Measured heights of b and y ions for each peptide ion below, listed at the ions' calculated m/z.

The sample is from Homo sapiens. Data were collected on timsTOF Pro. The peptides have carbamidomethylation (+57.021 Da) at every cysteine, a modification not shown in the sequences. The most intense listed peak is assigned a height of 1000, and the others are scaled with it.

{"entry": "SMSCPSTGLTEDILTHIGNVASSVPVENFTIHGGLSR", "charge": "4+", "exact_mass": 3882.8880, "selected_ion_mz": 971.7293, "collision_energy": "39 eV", "x": [494.272, 885.960, 850.442, 713.875, 626.337, 992.516, 306.112, 563.195, 650.227, 466.142, 751.275, 1266.498, 840.469, 615.815, 1021.027, 1426.744], "h": [1000, 779, 743, 640, 632, 559, 507, 485, 463, 441, 434, 397, 390, 368, 279, 162], "ion": ["y9^2+", "y17^2+", "y16^2+", "y13^2+", "y6", "y19^2+", "b3", "b5", "b6", "b4", "b7", "b12", "y8", "y11^2+", "y20^2+", "y13"]}

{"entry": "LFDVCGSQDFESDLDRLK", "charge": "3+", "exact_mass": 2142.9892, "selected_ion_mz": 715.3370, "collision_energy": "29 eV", "x": [261.160, 726.852, 1015.960, 683.336, 835.378, 942.426, 846.468, 755.363, 475.255, 759.436, 942.907], "h": [1000, 788, 764, 716, 669, 614, 606, 496, 394, 181, 71], "ion": ["b2", "y12^2+", "y17^2+", "y11^2+", "y14^2+", "y16^2+", "y7", "y13^2+", "b4", "y6", "b16^2+"]}

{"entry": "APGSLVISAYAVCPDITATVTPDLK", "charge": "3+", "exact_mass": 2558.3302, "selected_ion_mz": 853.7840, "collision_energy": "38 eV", "x": [473.266, 587.322, 635.848, 1430.720, 796.456, 1129.625, 725.419, 773.440, 959.520, 844.477, 525.303, 945.525, 1030.557, 472.277, 672.393], "h": [1000, 616, 616, 546, 459, 413, 390, 390, 384, 360, 349, 180, 174, 145, 145], "ion": ["y9^2+", "y11^2+", "y12^2+", "y13", "b9", "b12", "b8", "y7", "b10", "y8", "b6", "y9", "b11", "y4", "y6"]}

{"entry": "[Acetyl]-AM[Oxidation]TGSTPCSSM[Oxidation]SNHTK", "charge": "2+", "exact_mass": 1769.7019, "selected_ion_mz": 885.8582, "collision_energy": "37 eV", "x": [419.159, 907.394, 607.239, 1067.424, 1164.477], "h": [1000, 929, 917, 718, 282], "ion": ["b4", "y8", "b6", "y9", "y10"]}

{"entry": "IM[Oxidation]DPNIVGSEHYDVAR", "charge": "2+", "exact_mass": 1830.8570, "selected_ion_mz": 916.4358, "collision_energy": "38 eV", "x": [623.315, 460.251, 760.374, 587.249, 799.402, 345.224, 1359.665, 376.154, 976.448, 1033.470, 700.333, 1456.718, 473.206, 1132.538], "h": [1000, 918, 773, 727, 727, 636, 618, 609, 591, 563, 436, 427, 273, 191], "ion": ["y5", "y4", "y6", "b5", "b7", "y3", "y12", "b3", "y8", "y9", "b6", "y13", "b4", "y10"]}

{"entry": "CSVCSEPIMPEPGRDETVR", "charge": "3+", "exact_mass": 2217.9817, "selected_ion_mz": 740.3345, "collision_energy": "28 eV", "x": [936.933, 986.467, 347.138, 578.291, 465.244, 856.917, 813.401, 594.201, 723.244, 748.880, 504.278, 507.169, 933.380, 248.070], "h": [1000, 825, 812, 779, 766, 682, 545, 500, 493, 370, 351, 325, 325, 65], "ion": ["y16^2+", "y17^2+", "b3", "y10^2+", "y8^2+", "y15^2+", "y14^2+", "b5", "b6", "y13^2+", "y4", "b4", "b8", "b2"]}